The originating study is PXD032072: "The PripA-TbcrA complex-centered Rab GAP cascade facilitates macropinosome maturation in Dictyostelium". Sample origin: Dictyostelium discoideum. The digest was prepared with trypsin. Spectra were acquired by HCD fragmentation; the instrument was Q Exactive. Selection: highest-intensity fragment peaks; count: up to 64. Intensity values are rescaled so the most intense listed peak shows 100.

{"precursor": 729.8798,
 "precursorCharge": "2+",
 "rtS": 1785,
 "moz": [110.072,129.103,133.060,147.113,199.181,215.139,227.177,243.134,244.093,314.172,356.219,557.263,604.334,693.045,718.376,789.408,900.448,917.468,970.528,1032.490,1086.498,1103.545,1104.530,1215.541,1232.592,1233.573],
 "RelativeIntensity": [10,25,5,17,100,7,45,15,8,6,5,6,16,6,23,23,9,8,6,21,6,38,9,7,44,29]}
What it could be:
1) IIEADQANTNELK (prob. 99%)
Modifications: none | Elemental formula: C61H103N17O24 | Cleavages seen: 8 of 12 | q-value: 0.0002 | Measured neutral mass: 1457.745 Da | Order taken from the database: T9-L12
Assigned peaks:
y1-H2O+: 129.103
y1+: 147.113
a2+: 199.181
internal-IE-CO: 215.139
b2+: 227.177
internal-IE: 243.134
internal-DQ: 244.093
internal-IEA: 314.172
b3+: 356.219
y5+: 604.334
y6+: 718.376
y7+: 789.408
y8-NH3+: 900.448
y8+: 917.468
y9+: 1032.490
y10-NH3+: 1086.498
y10+: 1103.545
y11-NH3+: 1215.541
y11+: 1232.592